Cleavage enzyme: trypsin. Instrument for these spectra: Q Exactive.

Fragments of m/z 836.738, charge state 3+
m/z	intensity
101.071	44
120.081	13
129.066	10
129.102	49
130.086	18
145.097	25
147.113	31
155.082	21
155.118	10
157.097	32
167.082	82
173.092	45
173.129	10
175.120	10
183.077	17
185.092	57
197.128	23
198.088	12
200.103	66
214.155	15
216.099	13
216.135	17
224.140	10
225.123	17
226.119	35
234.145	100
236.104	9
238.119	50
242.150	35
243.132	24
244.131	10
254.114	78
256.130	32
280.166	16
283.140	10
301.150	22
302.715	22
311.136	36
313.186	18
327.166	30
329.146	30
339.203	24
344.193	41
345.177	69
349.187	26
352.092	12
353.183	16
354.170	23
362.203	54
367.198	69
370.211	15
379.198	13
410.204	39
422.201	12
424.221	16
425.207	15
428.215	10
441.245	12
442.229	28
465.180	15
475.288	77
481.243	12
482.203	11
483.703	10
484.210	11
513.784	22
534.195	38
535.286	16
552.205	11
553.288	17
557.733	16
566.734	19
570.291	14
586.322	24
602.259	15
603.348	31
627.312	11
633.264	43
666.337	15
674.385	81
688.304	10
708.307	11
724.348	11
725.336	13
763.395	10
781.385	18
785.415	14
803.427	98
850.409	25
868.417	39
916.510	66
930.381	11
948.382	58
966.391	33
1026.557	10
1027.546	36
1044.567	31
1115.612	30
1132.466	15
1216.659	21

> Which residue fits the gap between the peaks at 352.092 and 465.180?
Gap: 113.088 | Match: leucine or isoleucine (L/I) | Residue mass: 113.084

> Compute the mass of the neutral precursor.
Neutral mass: 2507.192 Da; formula: (m/z − 1.00728) × 3.

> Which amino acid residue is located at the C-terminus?
That is lysine (K).

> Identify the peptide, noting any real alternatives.
SPS(ph)ISVGGGGSPSAATAQLEAQLQSK, probable; S(ph)PSISVGGGGSPSAATAQLEAQLQSK, unlikely

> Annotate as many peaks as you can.
y2 234.145; y7 803.427; b2-H2O 167.082; y6 674.385; b3-H3PO4 254.114; y4 475.288; y3-NH3 345.177; b4-H3PO4 367.198; y8 916.510; internal AQ 200.103; b11-H2O 948.382; b2 185.092; y3 362.203; internal PSA-H2O 238.119; y1-H2O 129.102; y3-NH3^2+ 173.092; imm(Q) 101.071; b6-H2O 633.264; y3-H2O 344.193; b11-H3PO4 868.417; b5-H2O 534.195; y9-NH3 1027.546; internal EAQ-H2O 311.136; internal SVG-H2O 226.119; internal QL 242.150; b11 966.391; a2 157.097; internal PSA 256.130; y1 147.113; y5 603.348; y9 1044.567; internal EAQ 329.146; y10 1115.612; internal PSAA 327.166; internal AQLE 442.229; internal LE 243.132; y5-NH3 586.322; internal TAQ 301.150; y9-H2O^2+ 513.784; y11 1216.659; internal AQL 313.186; b10-H3PO4 781.385; y1-NH3 130.086; internal LE-H2O 225.123; y2-H2O 216.135; internal QL-CO 214.155; b13-H2O 1132.466; b4 465.180; internal QLQ 370.211; y7-H2O 785.415; internal QS 216.099; internal QS-H2O 198.088; b3 352.092; internal AQLQ 441.245; b7 708.307; b5 552.205; internal TAQ-H2O 283.140; y15-NH3^2+ 763.395; internal SVG 244.131; y9-H2O 1026.557; internal PSAAT 428.215

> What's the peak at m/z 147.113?
m/z 147.113 is y1: the last residue (K), charge 1+.

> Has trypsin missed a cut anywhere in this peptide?
No missed sites.

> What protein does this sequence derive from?
M protein repeat protein (NCU01327, Q1K7U4), residues 246 to 271.